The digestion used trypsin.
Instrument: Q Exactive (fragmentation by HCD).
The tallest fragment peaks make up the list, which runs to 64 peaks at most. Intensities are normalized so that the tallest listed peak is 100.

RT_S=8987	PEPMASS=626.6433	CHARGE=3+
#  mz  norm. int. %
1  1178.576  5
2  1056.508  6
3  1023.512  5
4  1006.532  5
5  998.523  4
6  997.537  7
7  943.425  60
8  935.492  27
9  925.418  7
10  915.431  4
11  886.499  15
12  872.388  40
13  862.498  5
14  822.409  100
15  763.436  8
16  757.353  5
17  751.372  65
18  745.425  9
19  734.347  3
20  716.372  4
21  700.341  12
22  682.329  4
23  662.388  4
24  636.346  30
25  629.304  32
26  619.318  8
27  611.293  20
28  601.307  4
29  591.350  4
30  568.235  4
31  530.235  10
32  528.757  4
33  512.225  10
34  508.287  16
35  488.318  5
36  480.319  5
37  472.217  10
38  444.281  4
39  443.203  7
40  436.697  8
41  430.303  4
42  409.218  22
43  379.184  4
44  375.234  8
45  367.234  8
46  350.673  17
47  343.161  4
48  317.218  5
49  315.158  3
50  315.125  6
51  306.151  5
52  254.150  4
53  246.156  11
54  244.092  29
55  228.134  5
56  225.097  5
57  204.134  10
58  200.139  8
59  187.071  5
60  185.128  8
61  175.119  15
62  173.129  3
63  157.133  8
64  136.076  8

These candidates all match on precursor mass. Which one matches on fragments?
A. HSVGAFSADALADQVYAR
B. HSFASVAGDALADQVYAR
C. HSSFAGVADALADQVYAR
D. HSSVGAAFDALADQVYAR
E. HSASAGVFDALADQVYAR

B = HSFASVAGDALADQVYAR.

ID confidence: almost certain, 99%
Fragment matches: imm. Y = 136.076, internal AL-28 = 157.133, y1 = 175.119, internal AL = 185.128, internal DA = 187.071, internal QV-28 = 200.139, b2 = 225.097, internal QV = 228.134, internal DQ = 244.092, y2 = 246.156, b6-18^2 = 306.151, b6^2 = 315.158, internal DQV = 343.161, b7^2 = 350.673, b8^2 = 379.184, y3 = 409.218, b9^2 = 436.697, b4 = 443.203, b10^2 = 472.217, y4 = 508.287, b5-18 = 512.225, b11^2 = 528.757, b5 = 530.235, a6 = 601.307, b6-18 = 611.293, y5-17 = 619.318, b6 = 629.304, y5 = 636.346, b7-18 = 682.329, b7 = 700.341, y6-17 = 734.347, y6 = 751.372, y7 = 822.409, b9 = 872.388, a10 = 915.431, b10-18 = 925.418, y8 = 935.492, b10 = 943.425, y9 = 1006.532, b11 = 1056.508, y11 = 1178.576